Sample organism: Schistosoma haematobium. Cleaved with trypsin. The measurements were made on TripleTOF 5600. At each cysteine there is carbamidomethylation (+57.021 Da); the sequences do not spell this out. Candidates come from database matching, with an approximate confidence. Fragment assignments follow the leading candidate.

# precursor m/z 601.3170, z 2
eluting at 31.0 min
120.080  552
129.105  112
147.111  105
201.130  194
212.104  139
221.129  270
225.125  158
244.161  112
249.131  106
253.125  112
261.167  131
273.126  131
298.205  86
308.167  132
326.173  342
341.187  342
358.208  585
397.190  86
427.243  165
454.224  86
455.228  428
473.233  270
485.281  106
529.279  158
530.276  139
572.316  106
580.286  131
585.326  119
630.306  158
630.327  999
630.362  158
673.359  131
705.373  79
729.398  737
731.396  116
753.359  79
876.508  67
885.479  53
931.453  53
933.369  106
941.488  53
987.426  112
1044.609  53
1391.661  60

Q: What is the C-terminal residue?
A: Lysine, symbol K.

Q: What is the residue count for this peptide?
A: Residue count: 11.

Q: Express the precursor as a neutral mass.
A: First m/z − 1.00728, then × 2: 1200.619 Da.

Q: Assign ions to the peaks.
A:
m/z 120.080: imm(F)
m/z 129.105: y1-H2O
m/z 147.111: y1
m/z 212.104: internal-NP
m/z 225.125: b2
m/z 308.167: b3-H2O
m/z 326.173: b3
m/z 341.187: y3-NH3
m/z 358.208: y3
m/z 455.228: b4-H2O
m/z 473.233: b4
m/z 529.279: y5
m/z 572.316: b5
m/z 630.327: y6
m/z 673.359: b6
m/z 729.398: y7
m/z 941.488: b9

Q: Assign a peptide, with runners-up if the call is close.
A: (pyro)-QLTFVTGNPNK
P(correct): 99%

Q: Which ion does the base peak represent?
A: You are looking at y6 at m/z 630.327, which corresponds to the last 6 residues (TGNPNK), charge 1+.

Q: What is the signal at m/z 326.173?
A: The peak at m/z 326.173 is assigned to b3, which represents the first 3 residues (QLT), charge 1+.